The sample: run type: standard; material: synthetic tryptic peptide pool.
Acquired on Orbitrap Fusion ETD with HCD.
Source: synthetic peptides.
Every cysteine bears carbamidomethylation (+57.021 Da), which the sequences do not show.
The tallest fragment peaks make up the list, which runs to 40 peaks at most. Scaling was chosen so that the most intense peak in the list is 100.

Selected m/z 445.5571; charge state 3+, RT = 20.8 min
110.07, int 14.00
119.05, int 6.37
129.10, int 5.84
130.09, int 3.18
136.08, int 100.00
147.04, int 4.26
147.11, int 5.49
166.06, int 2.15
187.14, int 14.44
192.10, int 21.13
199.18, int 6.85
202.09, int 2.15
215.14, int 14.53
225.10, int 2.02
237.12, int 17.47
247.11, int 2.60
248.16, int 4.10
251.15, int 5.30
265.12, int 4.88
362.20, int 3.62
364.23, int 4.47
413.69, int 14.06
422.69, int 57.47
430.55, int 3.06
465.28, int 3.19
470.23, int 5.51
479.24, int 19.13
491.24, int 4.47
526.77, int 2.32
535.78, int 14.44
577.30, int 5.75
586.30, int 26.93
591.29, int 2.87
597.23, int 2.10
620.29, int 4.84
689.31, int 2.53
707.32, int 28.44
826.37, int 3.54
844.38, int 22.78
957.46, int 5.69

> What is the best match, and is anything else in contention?
YTLIHSEENTK
Posterior probability: 0.99
Other candidates: n/a

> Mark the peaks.
110.07: imm(H); 129.10: y1-H2O+; 130.09: y1-NH3+; 136.08: imm(Y); 147.11: y1+; 187.14: internal TL-CO; 215.14: internal TL; 225.10: internal HS; 237.12: a2+; 247.11: b2-H2O+; 248.16: y2+; 251.15: internal IH; 265.12: b2+; 362.20: y3+; 364.23: internal LIH; 413.69: y7-H2O++; 422.69: y7++; 465.28: internal TLIH; 470.23: y8-H2O++; 479.24: y8++; 491.24: y4+; 526.77: y9-H2O++; 535.78: y9++; 577.30: y10-H2O++; 586.30: y10++; 620.29: y5+; 689.31: y6-H2O+; 707.32: y6+; 826.37: y7-H2O+; 844.38: y7+; 957.46: y8+

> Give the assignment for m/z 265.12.
The peak at m/z 265.12 belongs to b2+, i.e. the first 2 residues (YT), charge 1+.

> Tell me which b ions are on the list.
b2.

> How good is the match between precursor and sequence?
The computed m/z is 445.5577; the error is therefore -1.4 ppm.